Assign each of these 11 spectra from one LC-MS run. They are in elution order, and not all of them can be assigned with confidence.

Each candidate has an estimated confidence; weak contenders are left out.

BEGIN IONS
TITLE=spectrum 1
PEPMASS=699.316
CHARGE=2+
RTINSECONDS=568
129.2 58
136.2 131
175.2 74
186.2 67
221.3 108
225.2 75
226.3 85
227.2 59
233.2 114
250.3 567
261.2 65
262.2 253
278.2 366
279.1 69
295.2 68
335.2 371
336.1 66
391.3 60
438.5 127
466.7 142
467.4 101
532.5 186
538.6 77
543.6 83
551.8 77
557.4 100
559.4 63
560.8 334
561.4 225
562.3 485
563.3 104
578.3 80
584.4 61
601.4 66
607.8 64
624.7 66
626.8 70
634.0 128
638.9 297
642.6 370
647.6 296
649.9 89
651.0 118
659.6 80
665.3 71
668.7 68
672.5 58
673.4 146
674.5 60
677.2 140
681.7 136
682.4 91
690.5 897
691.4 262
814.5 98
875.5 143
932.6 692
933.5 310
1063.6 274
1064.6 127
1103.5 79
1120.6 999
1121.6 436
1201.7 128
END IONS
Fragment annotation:
| m/z | ion |
|---|---|
| 136.2 | immonium Y |
| 175.2 | y_1 |
| 250.3 | a_2 |
| 261.2 | b_2-NH3 |
| 262.2 | y_2 |
| 278.2 | b_2 |
| 335.2 | b_3 |
| 391.3 | y_3 |
| 438.5 | y_7(2+) |
| 532.5 | y_9(2+) |
| 551.8 | y_10-H2O(2+) |
| 560.8 | y_10(2+) |
| 562.3 | y_5 |
| 563.3 | y_5 isotope |
| 642.6 | y_11(2+) |
| 672.5 | y_6-H2O |
| 673.4 | y_6-NH3 |
| 674.5 | y_6-NH3 isotope |
| 875.5 | y_7 or b_8-H2O |
| 932.6 | y_8 |
| 933.5 | y_8 isotope |
| 1063.6 | y_9 |
| 1064.6 | y_9 isotope |
| 1103.5 | y_10-NH3 |
| 1120.6 | y_10 |
| 1121.6 | y_10 isotope |
Best candidate: NYGMGK[Carbamidomethyl]QGNESR
P(correct): 0.75

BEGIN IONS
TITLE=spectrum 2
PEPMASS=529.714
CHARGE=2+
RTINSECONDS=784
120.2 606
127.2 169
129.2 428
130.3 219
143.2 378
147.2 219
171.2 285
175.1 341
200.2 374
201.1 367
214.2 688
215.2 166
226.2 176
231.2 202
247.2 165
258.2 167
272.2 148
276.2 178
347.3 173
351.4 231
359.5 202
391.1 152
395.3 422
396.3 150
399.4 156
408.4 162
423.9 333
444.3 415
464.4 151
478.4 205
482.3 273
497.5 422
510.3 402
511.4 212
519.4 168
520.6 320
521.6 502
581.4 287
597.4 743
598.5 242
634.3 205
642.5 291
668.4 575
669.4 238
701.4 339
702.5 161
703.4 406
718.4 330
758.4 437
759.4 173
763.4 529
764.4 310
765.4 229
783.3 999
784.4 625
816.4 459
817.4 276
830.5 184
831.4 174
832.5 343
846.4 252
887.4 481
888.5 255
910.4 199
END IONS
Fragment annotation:
| m/z | ion |
|---|---|
| 175.1 | y_1 |
| 258.2 | b_3-H2O |
| 276.2 | b_3 |
| 391.1 | b_4 |
| 395.3 | y_3 |
| 396.3 | y_3 isotope |
| 510.3 | y_4 |
| 520.6 | precursor-H2O(2+) |
| 597.4 | y_5 |
| 598.5 | y_5 isotope |
| 668.4 | y_6 |
| 669.4 | y_6 isotope |
| 783.3 | y_7 |
| 784.4 | y_7 isotope |
Best candidate: SGMDASN[Deamidated]GYR
P(correct): 0.95
Modified residues: deamidation on N7
Chemical formula: C41H63N13O18S
Calculated mass: 1057.4135 Da
Residues whose order the peaks leave open: S1-M3, G8-Y9

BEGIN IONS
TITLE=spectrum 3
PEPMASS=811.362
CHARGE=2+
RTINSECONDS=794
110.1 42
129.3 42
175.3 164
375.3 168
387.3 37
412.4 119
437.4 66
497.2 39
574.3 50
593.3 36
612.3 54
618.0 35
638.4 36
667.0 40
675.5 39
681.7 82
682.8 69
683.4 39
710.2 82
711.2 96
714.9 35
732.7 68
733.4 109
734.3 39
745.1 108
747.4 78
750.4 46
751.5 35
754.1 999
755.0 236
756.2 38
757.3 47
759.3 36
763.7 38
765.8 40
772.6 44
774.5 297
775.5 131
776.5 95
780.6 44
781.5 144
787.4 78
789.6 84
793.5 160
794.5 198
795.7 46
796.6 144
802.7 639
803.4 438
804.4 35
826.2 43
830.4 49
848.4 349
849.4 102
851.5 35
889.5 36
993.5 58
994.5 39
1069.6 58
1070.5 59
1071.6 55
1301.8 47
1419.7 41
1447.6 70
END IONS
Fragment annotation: no assignments
Best candidate: no confident match

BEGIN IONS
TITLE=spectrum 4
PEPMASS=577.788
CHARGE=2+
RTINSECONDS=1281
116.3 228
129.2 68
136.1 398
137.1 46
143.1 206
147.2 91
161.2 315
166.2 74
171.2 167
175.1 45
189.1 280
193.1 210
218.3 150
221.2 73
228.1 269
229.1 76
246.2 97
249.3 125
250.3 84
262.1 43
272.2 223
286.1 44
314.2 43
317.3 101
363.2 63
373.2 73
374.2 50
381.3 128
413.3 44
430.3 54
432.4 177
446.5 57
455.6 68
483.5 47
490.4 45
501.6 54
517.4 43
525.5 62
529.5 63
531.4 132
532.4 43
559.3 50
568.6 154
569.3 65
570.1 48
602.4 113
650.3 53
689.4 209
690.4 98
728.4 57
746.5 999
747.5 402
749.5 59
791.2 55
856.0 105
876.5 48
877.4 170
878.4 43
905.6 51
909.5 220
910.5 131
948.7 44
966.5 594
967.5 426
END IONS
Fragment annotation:
| m/z | ion |
|---|---|
| 129.2 | y_1-H2O |
| 147.2 | y_1 |
| 161.2 | a_2 |
| 171.2 | b_2-H2O |
| 189.1 | b_2 |
| 218.3 | a_3 |
| 228.1 | b_3-H2O |
| 246.2 | b_3 or y_2 |
| 317.3 | y_3 |
| 432.4 | y_4 |
| 909.5 | y_8 |
| 910.5 | y_8 isotope |
| 966.5 | y_9 |
| 967.5 | y_9 isotope |
Best candidate: STGNLLDDAVK + a sodium ion in place of a proton (+21.982 Da) (site open)
P(correct): 0.90

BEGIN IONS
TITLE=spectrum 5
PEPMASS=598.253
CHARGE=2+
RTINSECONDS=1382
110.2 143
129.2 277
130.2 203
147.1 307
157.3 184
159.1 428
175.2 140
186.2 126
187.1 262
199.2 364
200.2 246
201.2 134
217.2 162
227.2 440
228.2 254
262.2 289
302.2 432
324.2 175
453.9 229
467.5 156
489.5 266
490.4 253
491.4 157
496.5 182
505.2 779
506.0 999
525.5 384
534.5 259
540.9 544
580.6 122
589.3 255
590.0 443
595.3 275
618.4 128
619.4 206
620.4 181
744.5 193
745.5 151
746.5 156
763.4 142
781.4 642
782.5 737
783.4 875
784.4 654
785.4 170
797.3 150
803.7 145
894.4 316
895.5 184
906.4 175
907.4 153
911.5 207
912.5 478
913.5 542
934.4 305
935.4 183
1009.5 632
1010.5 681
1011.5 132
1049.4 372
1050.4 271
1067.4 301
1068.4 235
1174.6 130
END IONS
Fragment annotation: no assignments
Best candidate: no confident match

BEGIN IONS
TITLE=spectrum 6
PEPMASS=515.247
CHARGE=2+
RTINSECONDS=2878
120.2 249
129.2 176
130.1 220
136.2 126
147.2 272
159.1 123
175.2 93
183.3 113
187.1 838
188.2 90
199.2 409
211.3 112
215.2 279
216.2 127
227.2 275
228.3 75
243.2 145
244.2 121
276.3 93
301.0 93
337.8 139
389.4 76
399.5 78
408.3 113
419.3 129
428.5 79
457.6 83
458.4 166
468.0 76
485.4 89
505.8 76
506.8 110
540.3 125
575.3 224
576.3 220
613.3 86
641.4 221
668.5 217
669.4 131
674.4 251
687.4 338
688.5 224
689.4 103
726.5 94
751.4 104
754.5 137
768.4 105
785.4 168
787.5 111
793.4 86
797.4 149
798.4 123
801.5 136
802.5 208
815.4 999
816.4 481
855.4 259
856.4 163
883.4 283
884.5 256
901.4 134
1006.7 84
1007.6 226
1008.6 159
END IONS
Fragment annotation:
| m/z | ion |
|---|---|
| 120.2 | immonium F |
| 129.2 | y_1-H2O |
| 130.1 | y_1-NH3 |
| 147.2 | y_1 |
| 187.1 | a_2 |
| 215.2 | b_2 |
| 276.3 | y_2 |
| 389.4 | y_3 |
| 399.5 | y_6-H2O(2+) |
| 408.3 | y_6(2+) |
| 540.3 | y_4 |
| 613.3 | a_5 |
| 641.4 | b_5 |
| 668.5 | y_5 |
| 754.5 | b_6 |
| 797.4 | y_6-H2O |
| 815.4 | y_6 |
| 816.4 | y_6 isotope |
| 883.4 | b_7 |
Best candidate: DVFQELEK with a sodium ion in place of a proton (+21.982 Da); the site is not settled
P(correct): 0.90

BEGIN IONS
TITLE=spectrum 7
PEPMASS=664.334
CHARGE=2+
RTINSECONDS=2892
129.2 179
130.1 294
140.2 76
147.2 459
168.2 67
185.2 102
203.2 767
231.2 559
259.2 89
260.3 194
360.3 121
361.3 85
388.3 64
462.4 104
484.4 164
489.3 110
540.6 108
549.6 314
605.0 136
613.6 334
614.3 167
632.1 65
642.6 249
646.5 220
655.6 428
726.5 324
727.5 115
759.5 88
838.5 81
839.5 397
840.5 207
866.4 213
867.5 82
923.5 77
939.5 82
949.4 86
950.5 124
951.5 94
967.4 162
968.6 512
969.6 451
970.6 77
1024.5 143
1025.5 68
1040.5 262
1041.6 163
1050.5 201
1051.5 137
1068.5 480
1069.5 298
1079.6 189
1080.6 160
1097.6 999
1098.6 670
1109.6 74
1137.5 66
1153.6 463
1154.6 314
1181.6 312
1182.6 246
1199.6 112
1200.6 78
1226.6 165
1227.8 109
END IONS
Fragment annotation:
| m/z | ion |
|---|---|
| 129.2 | y_1-H2O |
| 130.1 | y_1-NH3 |
| 147.2 | y_1 |
| 203.2 | a_2 |
| 231.2 | b_2 |
| 260.3 | y_2 |
| 360.3 | b_3 |
| 361.3 | y_3 |
| 462.4 | y_4 |
| 489.3 | b_4 |
| 549.6 | y_9(2+) |
| 605.0 | y_10-H2O(2+) |
| 655.6 | precursor-H2O(2+) |
| 726.5 | y_6 |
| 727.5 | y_6 isotope |
| 839.5 | y_7 |
| 840.5 | y_7 isotope |
| 866.4 | b_7 |
| 867.5 | b_7 isotope |
| 939.5 | a_8 |
| 949.4 | b_8-H2O |
| 950.5 | y_8-H2O |
| 967.4 | b_8 |
| 968.6 | y_8 |
| 1040.5 | a_9 |
| 1050.5 | b_9-H2O |
| 1051.5 | b_9-H2O isotope |
| 1068.5 | b_9 |
| 1069.5 | b_9 isotope |
| 1079.6 | y_9-H2O |
| 1097.6 | y_9 |
| 1098.6 | y_9 isotope |
| 1181.6 | b_10 |
| 1182.6 | b_10 isotope |
| 1226.6 | y_10 |
| 1227.8 | y_10 isotope |
Best candidate: TEEELLETTLK with a sodium ion in place of a proton (+21.982 Da) (unlocalised)
P(correct): 0.90

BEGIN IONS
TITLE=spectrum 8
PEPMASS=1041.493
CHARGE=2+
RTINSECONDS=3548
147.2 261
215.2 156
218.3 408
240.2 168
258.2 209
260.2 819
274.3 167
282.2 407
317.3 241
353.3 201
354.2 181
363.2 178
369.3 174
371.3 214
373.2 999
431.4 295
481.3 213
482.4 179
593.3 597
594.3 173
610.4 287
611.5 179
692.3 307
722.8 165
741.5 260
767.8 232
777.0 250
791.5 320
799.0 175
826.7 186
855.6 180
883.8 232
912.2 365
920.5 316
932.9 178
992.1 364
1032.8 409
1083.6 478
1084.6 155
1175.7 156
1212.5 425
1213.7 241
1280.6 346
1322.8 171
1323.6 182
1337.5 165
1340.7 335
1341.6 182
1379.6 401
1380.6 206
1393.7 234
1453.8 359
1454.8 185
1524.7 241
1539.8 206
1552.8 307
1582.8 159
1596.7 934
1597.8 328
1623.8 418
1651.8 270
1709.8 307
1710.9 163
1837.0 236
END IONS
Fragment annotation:
| m/z | ion |
|---|---|
| 147.2 | y_1 |
| 215.2 | a_2 |
| 258.2 | y_2-H2O |
| 353.3 | b_3-H2O |
| 363.2 | y_3 |
| 371.3 | b_3 |
| 481.3 | b_4-H2O |
| 593.3 | y_5 |
| 594.3 | y_5 isotope |
| 610.4 | b_5-H2O |
| 692.3 | y_6 |
| 741.5 | b_6 |
| 791.5 | y_7 |
| 920.5 | y_8 |
| 1083.6 | y_9 |
| 1084.6 | y_9 isotope |
| 1212.5 | y_10 |
| 1213.7 | y_10 isotope |
| 1323.6 | y_11-NH3 |
| 1340.7 | y_11 |
| 1341.6 | y_11 isotope |
| 1453.8 | y_12 |
| 1454.8 | y_12 isotope |
| 1582.8 | y_13 |
| 1710.9 | y_14 |
Best candidate: ELQQELQEYEVVTESEK as its M+1 isotope
P(correct): 0.65
Other possibilities: ELQQELQ[Deamidated]EYEVVTESEK (prob. 0.25)

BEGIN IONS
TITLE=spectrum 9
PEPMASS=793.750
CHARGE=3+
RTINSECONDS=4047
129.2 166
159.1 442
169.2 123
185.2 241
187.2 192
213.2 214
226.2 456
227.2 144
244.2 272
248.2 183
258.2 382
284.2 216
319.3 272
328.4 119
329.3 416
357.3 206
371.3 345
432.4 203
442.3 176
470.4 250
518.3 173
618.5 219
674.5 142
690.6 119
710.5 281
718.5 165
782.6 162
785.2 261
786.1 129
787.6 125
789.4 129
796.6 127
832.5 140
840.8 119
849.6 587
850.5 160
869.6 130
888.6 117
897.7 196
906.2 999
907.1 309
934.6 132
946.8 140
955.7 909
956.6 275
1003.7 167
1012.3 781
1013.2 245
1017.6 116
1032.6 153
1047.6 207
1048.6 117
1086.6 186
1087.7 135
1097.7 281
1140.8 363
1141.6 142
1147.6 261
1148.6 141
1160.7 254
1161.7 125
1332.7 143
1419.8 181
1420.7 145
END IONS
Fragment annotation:
| m/z | ion |
|---|---|
| 129.2 | y_1-H2O |
| 159.1 | immonium W |
| 169.2 | b_2-H2O |
| 187.2 | b_2 |
| 226.2 | b_3-H2O |
| 244.2 | b_3 |
| 248.2 | y_2 |
| 319.3 | y_3 |
| 329.3 | a_4 |
| 357.3 | b_4 |
| 432.4 | y_4 |
| 442.3 | a_5 |
| 470.4 | b_5 |
| 618.5 | y_5 |
| 674.5 | b_12(2+) |
| 710.5 | y_11(2+) |
| 849.6 | y_13(2+) |
| 869.6 | y_7 |
| 906.2 | y_14(2+) |
| 955.7 | y_15(2+) |
| 1012.3 | y_16(2+) |
| 1032.6 | y_8 |
| 1047.6 | b_10 |
| 1048.6 | b_10 isotope |
| 1140.8 | y_19(2+) |
| 1147.6 | y_9 |
| 1148.6 | y_9 isotope |
| 1332.7 | y_10 |
| 1419.8 | y_11 |
| 1420.7 | y_11 isotope |
Best candidate: VSGLLVLDYSK[Carbamidomethyl]DYNHWLATK
P(correct): 0.75

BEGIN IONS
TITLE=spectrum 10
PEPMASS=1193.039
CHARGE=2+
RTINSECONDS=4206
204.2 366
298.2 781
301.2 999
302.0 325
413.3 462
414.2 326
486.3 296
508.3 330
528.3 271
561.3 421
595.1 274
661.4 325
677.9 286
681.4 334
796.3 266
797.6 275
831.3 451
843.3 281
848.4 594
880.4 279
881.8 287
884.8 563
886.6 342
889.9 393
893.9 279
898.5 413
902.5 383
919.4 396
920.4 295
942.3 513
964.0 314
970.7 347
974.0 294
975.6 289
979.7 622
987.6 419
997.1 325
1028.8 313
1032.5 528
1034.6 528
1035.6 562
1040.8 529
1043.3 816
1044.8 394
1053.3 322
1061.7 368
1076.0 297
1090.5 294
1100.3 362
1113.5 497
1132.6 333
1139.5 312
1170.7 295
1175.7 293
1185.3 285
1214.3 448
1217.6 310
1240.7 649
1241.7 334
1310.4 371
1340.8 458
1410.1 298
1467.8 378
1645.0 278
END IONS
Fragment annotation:
| m/z | ion |
|---|---|
| 204.2 | y_2 |
| 298.2 | b_2 |
| 301.2 | y_3 |
| 413.3 | b_3 |
| 486.3 | y_5 |
| 528.3 | y_10(2+) |
| 848.4 | b_6 |
| 919.4 | b_7 |
| 920.4 | b_7 isotope |
| 1032.5 | b_8 |
| 1044.8 | y_19(2+) |
| 1240.7 | y_12 |
| 1241.7 | y_12 isotope |
Best candidate: C[Carbamidomethyl]HDFQC[Carbamidomethyl]ALLANLFASEGQPGK with a sodium ion in place of a proton (+21.982 Da); the site is not settled
P(correct): 0.90

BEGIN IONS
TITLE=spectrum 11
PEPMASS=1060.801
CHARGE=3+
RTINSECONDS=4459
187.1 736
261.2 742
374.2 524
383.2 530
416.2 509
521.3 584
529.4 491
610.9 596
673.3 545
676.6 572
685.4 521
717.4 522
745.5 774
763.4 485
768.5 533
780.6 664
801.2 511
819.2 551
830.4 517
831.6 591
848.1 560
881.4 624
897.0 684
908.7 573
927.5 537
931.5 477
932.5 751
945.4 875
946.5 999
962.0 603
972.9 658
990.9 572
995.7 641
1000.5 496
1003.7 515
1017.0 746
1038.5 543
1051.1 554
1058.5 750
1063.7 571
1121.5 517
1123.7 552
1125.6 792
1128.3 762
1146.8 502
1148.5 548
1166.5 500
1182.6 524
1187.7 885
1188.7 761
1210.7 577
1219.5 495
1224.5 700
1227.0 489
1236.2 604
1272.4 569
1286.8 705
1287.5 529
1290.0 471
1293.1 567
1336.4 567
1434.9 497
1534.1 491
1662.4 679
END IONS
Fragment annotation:
| m/z | ion |
|---|---|
| 187.1 | b_2 |
| 830.4 | y_7 |
| 931.5 | y_17(2+) |
| 945.4 | y_8 |
| 1058.5 | y_9 |
| 1187.7 | y_10 |
| 1188.7 | y_10 isotope |
| 1286.8 | y_11 |
Best candidate: GEGQPFEYFVYGAAC[Carbamidomethyl]SEVEIDC[Carbamidomethyl]LTGDHK as its M+2 isotope
P(correct): 0.85
Modified residues: carbamidomethylation on C15 and carbamidomethylation on C22
Chemical formula: C139H200N34O48S2
Calculated mass: 3177.3696 Da
Residues whose order the peaks leave open: G1-E2, G3-Y11, G12-E17, C22-K28

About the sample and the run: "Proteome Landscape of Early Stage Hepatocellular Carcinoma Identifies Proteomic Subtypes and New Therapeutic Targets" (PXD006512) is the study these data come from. The sample is from Homo sapiens. The protein sample was treated with trypsin for digestion. Spectra were acquired by HCD fragmentation; the instrument was Orbitrap Fusion. Low-resolution MS/MS; allow 0.5 m/z on fragment masses.